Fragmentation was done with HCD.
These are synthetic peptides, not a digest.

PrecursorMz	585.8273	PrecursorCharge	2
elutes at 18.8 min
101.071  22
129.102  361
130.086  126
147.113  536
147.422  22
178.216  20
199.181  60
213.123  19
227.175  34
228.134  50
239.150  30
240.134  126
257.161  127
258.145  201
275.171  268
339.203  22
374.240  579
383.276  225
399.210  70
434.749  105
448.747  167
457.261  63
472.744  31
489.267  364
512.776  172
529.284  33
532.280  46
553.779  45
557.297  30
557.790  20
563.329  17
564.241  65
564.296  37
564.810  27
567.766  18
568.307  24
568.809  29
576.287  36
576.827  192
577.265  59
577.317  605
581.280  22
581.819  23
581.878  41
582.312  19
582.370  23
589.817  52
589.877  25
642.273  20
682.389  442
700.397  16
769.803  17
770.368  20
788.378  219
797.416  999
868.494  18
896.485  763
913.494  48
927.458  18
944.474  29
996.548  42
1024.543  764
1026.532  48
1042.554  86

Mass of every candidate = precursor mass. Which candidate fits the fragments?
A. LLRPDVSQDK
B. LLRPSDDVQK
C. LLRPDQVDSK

B fits best. Matched fragment ions of the b and y series: 9 for A, 17 for B and 9 for C.

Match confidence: high, 99%
Peak assignments:
mz,ion
101.07,Imm-Q
129.10,y1-H2O
130.09,y1-NH3
147.11,y1
199.18,a2
227.18,b2
228.13,int VQ
257.16,y2-H2O
258.15,y2-NH3
275.17,y2
374.24,y3
383.28,b3
399.21,b7^2+
448.75,b8^2+
472.74,y8^2+
489.27,y4
512.78,b9^2+
529.28,y9^2+
576.83,precursor-H2O^2+
577.32,precursor-NH3^2+
642.27,int PSDDVQ
682.39,b6
770.37,y7-H2O
788.38,y7
797.42,b7
868.49,a8
896.49,b8
927.46,y8-NH3
944.47,y8
996.55,a9
1024.54,b9